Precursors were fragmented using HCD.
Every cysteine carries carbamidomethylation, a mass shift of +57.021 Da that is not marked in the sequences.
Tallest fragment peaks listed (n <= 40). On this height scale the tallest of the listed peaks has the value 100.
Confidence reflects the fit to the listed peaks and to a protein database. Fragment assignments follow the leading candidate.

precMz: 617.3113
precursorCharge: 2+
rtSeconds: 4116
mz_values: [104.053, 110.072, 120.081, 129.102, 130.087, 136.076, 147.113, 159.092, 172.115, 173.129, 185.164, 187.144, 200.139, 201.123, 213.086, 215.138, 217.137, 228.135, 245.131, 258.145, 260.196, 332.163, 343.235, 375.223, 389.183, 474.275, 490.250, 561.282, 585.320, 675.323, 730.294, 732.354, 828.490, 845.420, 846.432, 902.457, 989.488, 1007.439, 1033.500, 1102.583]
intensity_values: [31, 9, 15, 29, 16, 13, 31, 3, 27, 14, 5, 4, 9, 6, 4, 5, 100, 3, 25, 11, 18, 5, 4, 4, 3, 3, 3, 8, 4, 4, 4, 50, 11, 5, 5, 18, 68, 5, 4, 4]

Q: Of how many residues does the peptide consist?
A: A total of 12 residues.

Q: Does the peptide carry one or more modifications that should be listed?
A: No modifications to list.

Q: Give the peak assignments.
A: 104.053 -> imm. M, 129.102 -> y1-H2O, 130.087 -> y1-NH3, 147.113 -> y1, 173.129 -> internal LS-CO, 201.123 -> internal LS, 217.137 -> a2, 228.135 -> internal GIG, 245.131 -> b2, 258.145 -> internal LSG, 260.196 -> y2, 332.163 -> b3, 375.223 -> y3, 389.183 -> b4, 490.250 -> y4, 561.282 -> y5, 675.323 -> y6, 732.354 -> y7, 902.457 -> y9, 989.488 -> y10, 1102.583 -> y11

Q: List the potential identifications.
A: MLSGIGNADDLK (near certain, 99%)

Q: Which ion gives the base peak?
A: The ion a2 accounts for m/z 217.137: the first 2 residues (ML), charge 1+, minus CO.

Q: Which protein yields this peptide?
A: Choline dehydrogenase, mitochondrial (CHDH, Q8NE62), residues 306 to 317.

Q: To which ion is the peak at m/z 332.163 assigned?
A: Ion: b3. m/z: 332.163. Corresponds to the first 3 residues (MLS), charge 1+.